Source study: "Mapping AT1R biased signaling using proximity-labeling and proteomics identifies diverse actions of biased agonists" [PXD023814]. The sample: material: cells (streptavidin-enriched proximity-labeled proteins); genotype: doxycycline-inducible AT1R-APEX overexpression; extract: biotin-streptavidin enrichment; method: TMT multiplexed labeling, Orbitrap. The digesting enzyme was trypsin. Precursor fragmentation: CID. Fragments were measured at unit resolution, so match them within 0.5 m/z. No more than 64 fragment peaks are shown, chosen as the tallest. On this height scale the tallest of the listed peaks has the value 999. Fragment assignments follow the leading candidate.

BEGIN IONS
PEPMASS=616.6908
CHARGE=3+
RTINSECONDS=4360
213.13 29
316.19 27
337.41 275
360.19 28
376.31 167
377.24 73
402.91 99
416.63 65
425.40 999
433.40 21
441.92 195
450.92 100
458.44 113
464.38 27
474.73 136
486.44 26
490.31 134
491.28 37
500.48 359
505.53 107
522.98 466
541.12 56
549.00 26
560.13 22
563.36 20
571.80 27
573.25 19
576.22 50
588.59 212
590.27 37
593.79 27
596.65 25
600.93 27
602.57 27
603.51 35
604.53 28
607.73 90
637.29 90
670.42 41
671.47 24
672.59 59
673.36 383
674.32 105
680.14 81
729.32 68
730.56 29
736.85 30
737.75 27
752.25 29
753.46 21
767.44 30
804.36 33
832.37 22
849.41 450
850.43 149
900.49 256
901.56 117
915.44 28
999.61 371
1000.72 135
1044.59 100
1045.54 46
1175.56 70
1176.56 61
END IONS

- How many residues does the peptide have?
  Its length is 12 residues.

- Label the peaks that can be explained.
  {"y1 +K[TMT6plex]": 376.31, "y2 +N": 490.31, "y3 +F": 637.29, "y4 +D": 752.25, "y5 +P": 849.41, "y5²⁺": 425.40, "y6²⁺ +V": 474.73, "b4": 670.42, "b6 +TE": 900.49, "b6²⁺": 450.92, "b7 +V": 999.61, "b7²⁺": 500.48, "b8²⁺ +P": 549.00, "b10²⁺ +DF": 680.14, "b11²⁺ +N": 736.85, "y5-NH3": 832.37, "b6-H2O²⁺": 441.92, "y5+i": 850.43, "b6+i": 901.56, "b7+i": 1000.72}

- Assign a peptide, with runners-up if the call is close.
  [TMT6plex]-LVDITEVPDFNK[TMT6plex] - very high, 99%